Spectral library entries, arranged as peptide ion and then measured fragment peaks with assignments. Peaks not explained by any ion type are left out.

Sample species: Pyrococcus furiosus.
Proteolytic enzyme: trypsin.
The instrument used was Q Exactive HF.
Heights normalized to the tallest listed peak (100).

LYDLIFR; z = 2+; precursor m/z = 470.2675
826.44 : 27 "y6", 663.38 : 62 "y5", 548.36 : 28 "y4", 435.27 : 10 "y3", 392.18 : 7 "b3", 322.19 : 9 "y2", 305.16 : 21 "y2-NH3", 249.16 : 36 "a2", 175.12 : 37 "y1", 136.08 : 100 "imm Y"
120.08 : 12 "imm F"
Conf.: high, 99%

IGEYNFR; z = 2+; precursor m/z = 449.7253
785.36 : 100 "y6", 599.29 : 39 "y4", 322.19 : 7 "y2", 175.12 : 17 "y1", 171.11 : 10 "b2", 136.08 : 12 "imm Y", 120.08 : 10 "imm F", 112.09 : 6 "imm R-NH3"
Conf.: high, 99%